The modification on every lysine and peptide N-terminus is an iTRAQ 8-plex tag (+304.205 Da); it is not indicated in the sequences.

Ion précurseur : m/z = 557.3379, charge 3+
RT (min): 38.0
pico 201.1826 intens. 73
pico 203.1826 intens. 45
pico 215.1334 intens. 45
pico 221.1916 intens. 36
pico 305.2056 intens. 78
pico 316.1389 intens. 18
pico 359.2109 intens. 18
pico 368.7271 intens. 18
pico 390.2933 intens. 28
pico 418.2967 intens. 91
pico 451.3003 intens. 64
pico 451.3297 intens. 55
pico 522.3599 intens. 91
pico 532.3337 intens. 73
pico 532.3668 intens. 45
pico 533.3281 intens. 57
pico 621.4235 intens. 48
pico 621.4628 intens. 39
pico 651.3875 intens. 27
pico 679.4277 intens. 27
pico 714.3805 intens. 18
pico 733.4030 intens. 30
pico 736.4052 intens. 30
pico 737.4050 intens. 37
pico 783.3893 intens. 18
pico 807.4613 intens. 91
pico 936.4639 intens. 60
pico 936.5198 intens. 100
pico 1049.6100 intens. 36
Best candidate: LNFGAEIVAK
P(correct): 99%
Error: -6.3 ppm; Explained intensity: 50%; Protein: Ribonuclease HII (rnhB, A0A097QW84); Precursor neutral mass: 1668.992 Da; Order taken from the database: none
Peak identities:
390.2933,a1
418.2967,b1
451.3297,y1
522.3599,y2
532.3337,b2
621.4235,y3
651.3875,a3
679.4277,b3
736.4052,b4
807.4613,b5
936.5198,b6
1049.6100,b7

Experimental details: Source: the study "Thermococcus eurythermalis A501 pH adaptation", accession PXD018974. Organism of origin: Thermococcus eurythermalis. Recorded for this sample: strain: A501; material: cells; medium: Thermococcales rich medium; time: mid-exponential phase; mixed conditions: pH 4, pH 7 (control), pH 9; genome: CP008887-CP008888. For digestion, trypsin was used. Instrument of acquisition: TripleTOF 5600.